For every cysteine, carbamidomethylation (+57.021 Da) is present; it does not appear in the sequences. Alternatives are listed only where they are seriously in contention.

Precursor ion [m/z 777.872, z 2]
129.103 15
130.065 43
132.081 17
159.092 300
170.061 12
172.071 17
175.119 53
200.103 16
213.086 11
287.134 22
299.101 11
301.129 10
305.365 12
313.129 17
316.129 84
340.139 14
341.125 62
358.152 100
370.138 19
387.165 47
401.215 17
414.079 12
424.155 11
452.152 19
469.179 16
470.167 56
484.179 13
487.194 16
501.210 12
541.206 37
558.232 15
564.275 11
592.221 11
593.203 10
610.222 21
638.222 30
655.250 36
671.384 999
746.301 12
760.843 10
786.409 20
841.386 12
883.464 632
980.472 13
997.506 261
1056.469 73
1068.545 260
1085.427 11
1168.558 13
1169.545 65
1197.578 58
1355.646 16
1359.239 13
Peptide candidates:
* GNWEANPDPNTAIR: 0.90
PTMs: none
Molecular formula: C66H99N21O23
Calculated mass: 1553.7223 Da
Share of listed intensity explained: 85%
Measured neutral mass: 1553.729 Da
Order not shown by the fragments: G1-N2, P9-I13
Fragment assignments:
ion	m/z
immonium W	159.092
b2+	172.071
y1+	175.119
int(PD)	213.086
int(NTA)	287.134
int(NW)	301.129
int(WE)	316.129
b3-H2O+	340.139
b3-NH3+	341.125
b3+	358.152
int(WEA)	387.165
b4-H2O+	469.179
b4-NH3+	470.167
b4+	487.194
int(NWEA)	501.210
b5-NH3+	541.206
b5+	558.232
b6-NH3+	655.250
y6+	671.384
y7+	786.409
y8+	883.464
y9-NH3+	980.472
y9+	997.506
y10+	1068.545
y11+	1197.578

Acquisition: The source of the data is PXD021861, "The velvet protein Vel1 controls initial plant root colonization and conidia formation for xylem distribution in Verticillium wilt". Material from Verticillium dahliae JR2 was analysed. Sample conditions: strain: JR2; material: mycelium; medium: potato dextrose medium; time: 72 h growth; extract: GFP-Trap affinity pull-down. The proteins underwent trypsin digestion. Run on Q Exactive HF. These are deconvoluted peaks, so an ion of higher charge, the precursor included, can appear at its 1+ m/z.